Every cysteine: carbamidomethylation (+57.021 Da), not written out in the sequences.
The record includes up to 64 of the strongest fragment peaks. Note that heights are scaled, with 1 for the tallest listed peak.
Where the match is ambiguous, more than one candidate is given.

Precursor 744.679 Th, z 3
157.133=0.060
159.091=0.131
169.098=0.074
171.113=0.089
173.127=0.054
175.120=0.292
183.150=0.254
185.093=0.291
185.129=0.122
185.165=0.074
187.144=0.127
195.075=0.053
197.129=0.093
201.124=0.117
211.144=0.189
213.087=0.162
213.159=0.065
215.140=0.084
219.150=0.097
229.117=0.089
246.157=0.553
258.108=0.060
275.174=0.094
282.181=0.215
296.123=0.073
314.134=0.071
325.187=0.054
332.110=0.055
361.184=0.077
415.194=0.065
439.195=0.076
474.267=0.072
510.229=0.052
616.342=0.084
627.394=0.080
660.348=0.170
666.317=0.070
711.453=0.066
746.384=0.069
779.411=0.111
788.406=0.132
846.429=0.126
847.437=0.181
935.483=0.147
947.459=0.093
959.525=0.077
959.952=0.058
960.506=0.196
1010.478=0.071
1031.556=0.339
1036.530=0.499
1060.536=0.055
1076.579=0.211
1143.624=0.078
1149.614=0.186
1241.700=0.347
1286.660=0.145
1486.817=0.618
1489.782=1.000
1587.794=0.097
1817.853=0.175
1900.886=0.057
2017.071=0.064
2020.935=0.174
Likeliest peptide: DPTTDDVSDHLTFQWLDAR (confidence 0.99)
Modified residues: none; Formula: C97H142N26O35; Theoretical neutral mass: 2231.0131 Da; Explained intensity: 37%; Backbone bonds with an ion: 14 of 18; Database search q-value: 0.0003; Source protein: Gram-positive cocci surface proteins LPxTG domain-containing protein (SRIMR7_15695, A0ABY3Z035); Protein positions: 157-175; Species: Streptomyces rimosus; Stretches of unproven order: D1-P2, V7-D9
Annotated peaks: immonium W 159.091, y1 175.120, a2 185.093, b2-H2O 195.075, b2 213.087, y2 246.157, b3-H2O 296.123, b3 314.134, int. TDD 332.110, y3 361.184, int. VSDH 439.195, y4 474.267, y5 660.348, y6 788.406, y7 935.483, y16++ 959.952, y17++ 1010.478, y8 1036.530, y9 1149.614, y10 1286.660, y13 1587.794, y15 1817.853, y16-H2O 1900.886

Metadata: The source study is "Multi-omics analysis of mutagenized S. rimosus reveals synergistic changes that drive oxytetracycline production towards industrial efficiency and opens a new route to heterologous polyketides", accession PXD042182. The sample under study is from Streptomyces rimosus subsp. rimosus. Recorded for this sample: material: cells. The protease here was trypsin. Instrument of acquisition: Q Exactive HF. Multiply charged fragments may be listed at their singly charged m/z, since the data were charge-deconvoluted.